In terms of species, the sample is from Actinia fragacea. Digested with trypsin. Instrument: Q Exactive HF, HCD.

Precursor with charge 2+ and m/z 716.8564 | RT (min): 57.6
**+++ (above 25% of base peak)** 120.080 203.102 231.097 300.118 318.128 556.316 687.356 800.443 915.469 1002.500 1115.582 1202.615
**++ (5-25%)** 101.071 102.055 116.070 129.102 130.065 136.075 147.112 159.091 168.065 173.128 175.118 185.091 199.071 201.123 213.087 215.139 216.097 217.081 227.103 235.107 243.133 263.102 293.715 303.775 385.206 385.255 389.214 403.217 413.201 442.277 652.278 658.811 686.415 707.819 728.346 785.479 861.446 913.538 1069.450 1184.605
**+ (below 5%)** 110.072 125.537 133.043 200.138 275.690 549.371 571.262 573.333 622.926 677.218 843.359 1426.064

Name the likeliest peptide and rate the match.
{"TESLSDLMNGPIR": "99%"}

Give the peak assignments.
102.055 (imm E); 173.128 (int SL-CO); 175.118 (y(1)); 199.071 (int ES-H2O); 201.123 (int SL); 203.102 (a(2)); 213.087 (b(2)-H2O); 217.081 (int ES); 231.097 (b(2)); 300.118 (b(3)-H2O); 318.128 (b(3)); 385.255 (y(3)); 413.201 (b(4)-H2O); 442.277 (y(4)); 556.316 (y(5)); 687.356 (y(6)); 728.346 (b(7)-H2O); 800.443 (y(7)); 915.469 (y(8)); 1002.500 (y(9)); 1115.582 (y(10)); 1184.605 (y(11)-H2O); 1202.615 (y(11))

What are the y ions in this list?
y1, y3, y4, y5, y6, y7, y8, y9, y10 and y11.

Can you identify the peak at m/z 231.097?
What appears at m/z 231.097 is b(2), namely the first 2 residues (TE), charge 1+.

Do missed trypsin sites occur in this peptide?
It has none.